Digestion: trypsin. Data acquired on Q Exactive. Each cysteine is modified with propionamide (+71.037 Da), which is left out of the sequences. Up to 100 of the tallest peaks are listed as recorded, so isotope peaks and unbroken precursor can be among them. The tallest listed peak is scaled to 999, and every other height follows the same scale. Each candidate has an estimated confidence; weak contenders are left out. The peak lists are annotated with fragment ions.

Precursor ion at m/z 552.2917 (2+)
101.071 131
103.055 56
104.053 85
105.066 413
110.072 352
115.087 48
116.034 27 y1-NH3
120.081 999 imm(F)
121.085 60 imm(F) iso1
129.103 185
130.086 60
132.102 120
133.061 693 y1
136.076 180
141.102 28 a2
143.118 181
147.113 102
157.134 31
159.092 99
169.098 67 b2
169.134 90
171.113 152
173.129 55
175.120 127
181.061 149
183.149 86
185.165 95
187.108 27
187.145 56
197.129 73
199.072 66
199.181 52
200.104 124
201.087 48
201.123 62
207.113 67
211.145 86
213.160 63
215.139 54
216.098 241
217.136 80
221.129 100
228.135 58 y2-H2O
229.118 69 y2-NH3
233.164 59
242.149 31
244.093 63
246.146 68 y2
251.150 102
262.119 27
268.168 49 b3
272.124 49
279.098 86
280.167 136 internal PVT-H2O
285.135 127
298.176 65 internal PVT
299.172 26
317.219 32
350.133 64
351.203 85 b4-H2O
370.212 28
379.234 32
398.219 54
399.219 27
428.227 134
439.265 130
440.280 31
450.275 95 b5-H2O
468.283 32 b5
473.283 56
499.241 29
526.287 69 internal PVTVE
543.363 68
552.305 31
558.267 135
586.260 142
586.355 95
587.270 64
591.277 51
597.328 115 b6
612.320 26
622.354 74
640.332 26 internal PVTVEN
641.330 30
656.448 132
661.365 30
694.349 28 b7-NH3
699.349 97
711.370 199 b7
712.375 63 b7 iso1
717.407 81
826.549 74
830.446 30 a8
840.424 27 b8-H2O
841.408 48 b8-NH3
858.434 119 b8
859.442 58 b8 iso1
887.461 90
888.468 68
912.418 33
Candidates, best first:
- APVTVENFLN (confidence 0.99)
PTMs: none
Formula: C50H78N12O16
Calculated monoisotopic mass: 1102.5659 Da
Bonds covered: 7 of 9
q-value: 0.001
Specificity: one end was not made by the enzyme